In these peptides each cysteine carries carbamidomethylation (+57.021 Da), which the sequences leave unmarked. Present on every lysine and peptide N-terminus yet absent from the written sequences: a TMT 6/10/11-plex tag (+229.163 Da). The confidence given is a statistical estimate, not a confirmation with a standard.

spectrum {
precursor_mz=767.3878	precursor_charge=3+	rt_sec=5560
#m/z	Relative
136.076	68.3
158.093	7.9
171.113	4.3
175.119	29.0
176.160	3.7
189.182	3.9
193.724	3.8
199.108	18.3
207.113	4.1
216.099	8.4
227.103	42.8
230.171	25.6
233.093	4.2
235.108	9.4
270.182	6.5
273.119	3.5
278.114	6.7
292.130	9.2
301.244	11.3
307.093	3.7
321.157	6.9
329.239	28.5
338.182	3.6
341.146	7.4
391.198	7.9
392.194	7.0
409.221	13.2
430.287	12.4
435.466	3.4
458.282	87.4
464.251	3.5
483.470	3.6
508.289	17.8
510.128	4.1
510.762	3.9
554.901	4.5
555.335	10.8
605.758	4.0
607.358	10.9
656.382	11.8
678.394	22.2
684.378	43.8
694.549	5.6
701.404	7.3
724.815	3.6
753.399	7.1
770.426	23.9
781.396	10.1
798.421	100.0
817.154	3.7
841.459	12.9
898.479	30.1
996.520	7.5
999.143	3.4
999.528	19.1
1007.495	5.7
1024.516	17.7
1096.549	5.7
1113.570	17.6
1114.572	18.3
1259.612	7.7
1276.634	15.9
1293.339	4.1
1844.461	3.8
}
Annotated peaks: 175.119 y1 +R | 338.182 y2 +Y | 409.221 y3 +A | 508.289 y4 +V | 607.358 y5 +V | 678.394 y6 +A | 841.459 y7 +Y | 898.479 y8 +G | 999.528 y9 +T | 1113.570 y10 +N | 1276.634 y11 +Y | 329.239 b1 +V | 458.282 b2 +E | 555.335 b3 +P | 684.378 b4 +E | 798.421 b5 +N | 1024.516 b7 +PE | 158.093 y1-NH3 | 321.157 y2-NH3 | 392.194 y3-NH3 | 1096.549 y10-NH3 | 1259.612 y11-NH3 | 781.396 b5-NH3 | 1007.495 b7-NH3 | 301.244 a1 | 430.287 a2 | 656.382 a4 | 770.426 a5 | 996.520 a7 | 171.113 int(AV) | 199.108 int(EP-CO) | 207.113 int(YA-CO) | 216.099 int(NT) | 227.103 int(EP) | 235.108 int(YA) | 270.182 int(AVV) | 273.119 int(NTG) | 278.114 int(YN) | 292.130 int(GYA) | 341.146 int(PEN) | 391.198 int(GYAV) | 136.076 immonium Y | 230.171 whole tag | 1114.572 y10 isotope
Match: VEPENPEYNTGYAVVAYR
Confidence in the match: 0.99
Formula: C101[13C]4H155N24[15N]O33 | Precursor mass error: +4.0 ppm | Residues whose order the peaks leave open: P6-E7

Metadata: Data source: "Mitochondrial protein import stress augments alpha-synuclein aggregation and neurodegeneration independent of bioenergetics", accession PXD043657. Sample: Mus musculus. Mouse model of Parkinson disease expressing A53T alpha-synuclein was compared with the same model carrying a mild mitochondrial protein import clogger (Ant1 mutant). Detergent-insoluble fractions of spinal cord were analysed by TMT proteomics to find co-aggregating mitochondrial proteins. The sample: material: spinal cord, Triton X-100 insoluble fraction; extract: 0.5% Triton X-100 insoluble fraction. Protein cleavage by trypsin. Tandem mass spectra were obtained on Orbitrap Fusion Lumos.